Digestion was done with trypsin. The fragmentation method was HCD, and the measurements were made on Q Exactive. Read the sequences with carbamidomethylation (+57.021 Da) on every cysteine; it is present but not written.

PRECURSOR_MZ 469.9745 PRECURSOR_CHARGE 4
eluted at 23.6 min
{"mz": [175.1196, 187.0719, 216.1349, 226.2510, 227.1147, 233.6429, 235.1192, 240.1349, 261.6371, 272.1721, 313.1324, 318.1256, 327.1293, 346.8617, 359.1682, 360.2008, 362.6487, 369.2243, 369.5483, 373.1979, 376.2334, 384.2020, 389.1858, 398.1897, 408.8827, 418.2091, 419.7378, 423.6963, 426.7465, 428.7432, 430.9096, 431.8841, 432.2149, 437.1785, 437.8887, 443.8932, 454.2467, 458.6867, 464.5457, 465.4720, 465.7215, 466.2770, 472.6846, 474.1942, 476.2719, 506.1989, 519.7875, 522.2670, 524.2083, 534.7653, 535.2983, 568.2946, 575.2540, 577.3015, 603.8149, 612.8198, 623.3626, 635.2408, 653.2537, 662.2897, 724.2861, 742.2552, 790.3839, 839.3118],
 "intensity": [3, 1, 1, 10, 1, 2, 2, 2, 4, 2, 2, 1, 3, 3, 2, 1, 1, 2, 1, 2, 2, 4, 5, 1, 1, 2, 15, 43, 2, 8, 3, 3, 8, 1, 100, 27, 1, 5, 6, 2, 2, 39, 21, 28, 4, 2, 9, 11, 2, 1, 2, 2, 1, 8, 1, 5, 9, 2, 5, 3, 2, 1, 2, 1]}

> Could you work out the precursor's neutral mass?
The neutral mass is 1875.869 Da, from (m/z − 1.00728) × 4.

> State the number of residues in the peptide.
A total of 17 residues.

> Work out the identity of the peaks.
y1 = 175.1196; y5 = 623.3626; y6^2 = 376.2334; y8^2 = 476.2719; y9^2 = 519.7875; y9^3 = 346.8617; y10^2 = 577.3015; y11^2 = 612.8198; y11^3 = 408.8827; b2 = 235.1192; b4 = 437.1785; b5 = 524.2083; b6 = 653.2537; b6^2 = 327.1293; b7 = 724.2861; b7^2 = 362.6487; b8 = 839.3118; y10-H2O^2 = 568.2946; y11-H2O^2 = 603.8149; b5-H2O = 506.1989; b6-H2O = 635.2408; b6-H2O^2 = 318.1256; precursor-H2O^4 = 465.4720; precursor-NH3^4 = 465.7215

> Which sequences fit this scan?
PHDSSEADSAEKPTHIR (confidence 99%)

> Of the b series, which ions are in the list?
b2, b4, b5, b6, b7 and b8.

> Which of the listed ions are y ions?
y1, y5, y6, y8, y9, y10 and y11.